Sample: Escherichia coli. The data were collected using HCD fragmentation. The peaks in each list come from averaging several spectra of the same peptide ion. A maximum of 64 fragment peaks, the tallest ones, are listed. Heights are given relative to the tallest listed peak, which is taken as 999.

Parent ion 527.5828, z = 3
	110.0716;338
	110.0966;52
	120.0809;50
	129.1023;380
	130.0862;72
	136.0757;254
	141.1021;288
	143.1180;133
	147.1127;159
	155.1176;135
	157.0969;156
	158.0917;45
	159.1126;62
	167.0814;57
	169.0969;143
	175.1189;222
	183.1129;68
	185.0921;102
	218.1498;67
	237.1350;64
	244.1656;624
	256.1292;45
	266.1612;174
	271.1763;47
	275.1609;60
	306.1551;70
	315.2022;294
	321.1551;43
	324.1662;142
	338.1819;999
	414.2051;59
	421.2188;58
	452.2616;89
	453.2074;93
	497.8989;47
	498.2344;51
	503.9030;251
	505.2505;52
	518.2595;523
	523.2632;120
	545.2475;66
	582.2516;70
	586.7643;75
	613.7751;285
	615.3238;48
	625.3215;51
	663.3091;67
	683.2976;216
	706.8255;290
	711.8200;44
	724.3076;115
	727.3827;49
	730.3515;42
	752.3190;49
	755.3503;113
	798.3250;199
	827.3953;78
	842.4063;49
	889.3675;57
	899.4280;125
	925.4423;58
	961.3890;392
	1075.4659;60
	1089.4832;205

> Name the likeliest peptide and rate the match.
APSVHKYDTEDYR (99%)

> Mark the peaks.
y(2) (338.18), y(7) (961.39), H immonium (110.07), y(11)²⁺ (706.83), a(2) (141.10), y(9)²⁺ (613.78), Y immonium (136.08), y(12)³⁺ (503.90), y(1) (175.12), y(5) (683.30), y(8) (1089.48), y(6) (798.33), internal HK (266.16), internal PS-CO (157.10), b(2) (169.10), internal SVH (324.17), y(12)²⁺ (755.35), internal PS (185.09), y(3) (453.21), internal SVHK (452.26), internal SVH-H2O (306.16), y(4) (582.25), y(10)²⁺ (663.31), y(8)²⁺ (545.25), internal VH (237.14), internal PSVH (421.22), internal PS-H2O (167.08), b(3) (256.13), y(1)-NH3 (158.09), y(2)-NH3 (321.16)